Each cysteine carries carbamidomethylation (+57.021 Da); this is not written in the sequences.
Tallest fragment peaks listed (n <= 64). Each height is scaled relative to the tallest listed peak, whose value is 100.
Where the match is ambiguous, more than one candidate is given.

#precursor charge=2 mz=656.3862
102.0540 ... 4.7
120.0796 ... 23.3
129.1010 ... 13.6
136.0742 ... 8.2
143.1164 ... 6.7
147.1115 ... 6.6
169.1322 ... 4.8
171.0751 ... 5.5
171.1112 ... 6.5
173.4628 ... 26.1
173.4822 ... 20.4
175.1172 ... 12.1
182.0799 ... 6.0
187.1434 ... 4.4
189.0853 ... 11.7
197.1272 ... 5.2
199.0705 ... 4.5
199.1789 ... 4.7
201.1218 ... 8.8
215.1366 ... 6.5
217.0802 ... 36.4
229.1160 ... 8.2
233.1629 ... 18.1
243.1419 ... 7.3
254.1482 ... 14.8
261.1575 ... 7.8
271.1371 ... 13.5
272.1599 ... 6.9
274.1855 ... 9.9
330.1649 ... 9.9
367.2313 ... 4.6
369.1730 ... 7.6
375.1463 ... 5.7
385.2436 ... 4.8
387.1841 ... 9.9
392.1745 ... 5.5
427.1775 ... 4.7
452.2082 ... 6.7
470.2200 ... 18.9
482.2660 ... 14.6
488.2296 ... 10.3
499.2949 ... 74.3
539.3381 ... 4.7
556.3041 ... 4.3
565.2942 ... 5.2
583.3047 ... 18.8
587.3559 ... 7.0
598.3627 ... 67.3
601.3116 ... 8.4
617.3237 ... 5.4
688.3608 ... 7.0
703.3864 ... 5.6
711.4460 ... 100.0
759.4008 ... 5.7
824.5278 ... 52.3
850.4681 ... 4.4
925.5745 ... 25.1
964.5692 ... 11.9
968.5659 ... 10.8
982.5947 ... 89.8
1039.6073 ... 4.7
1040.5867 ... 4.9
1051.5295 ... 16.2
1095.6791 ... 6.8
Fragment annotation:
711.4460,y6
982.5947,y9
499.2949,y4
598.3627,y5
824.5278,y7
217.0802,b2
925.5745,y8
470.2200,b5-H2O
583.3047,b6-H2O
254.1482,IGT-H2O internal
482.2660,y4-NH3
175.1172,y1
189.0853,a2
488.2296,b5
387.1841,b4
330.1649,b3
201.1218,DI-CO internal
601.3116,b6
229.1160,DI internal
369.1730,b4-H2O
272.1599,IGT internal
1095.6791,y10
143.1164,IG-CO internal
215.1366,TL internal
171.1112,IG internal
197.1272,VP internal
385.2436,IGTL internal
169.1322,VP-CO internal
539.3381,y10-H2O++
199.0705,b2-H2O
187.1434,TL-CO internal
Call: TDIGTLIVPNIR
Match confidence: very strong, 99%
Elemental formula: C58H102N16O18 | Theoretical neutral mass: 1310.7558 Da | Intensity explained: 69% | Cleavages seen: 8 of 11 | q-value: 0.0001 | Precursor neutral mass: 1310.758 Da | Order not fixed by the main ion series: T1-D2, P9-I11

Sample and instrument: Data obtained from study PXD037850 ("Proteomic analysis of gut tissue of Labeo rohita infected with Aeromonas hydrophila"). The sample derives from Labeo rohita. Conditions of this sample: material: intestine tissue; treatment: vehicle (PBS injection); time: 48 hours post infection. Digestion: trypsin. Measured on Orbitrap Fusion (HCD).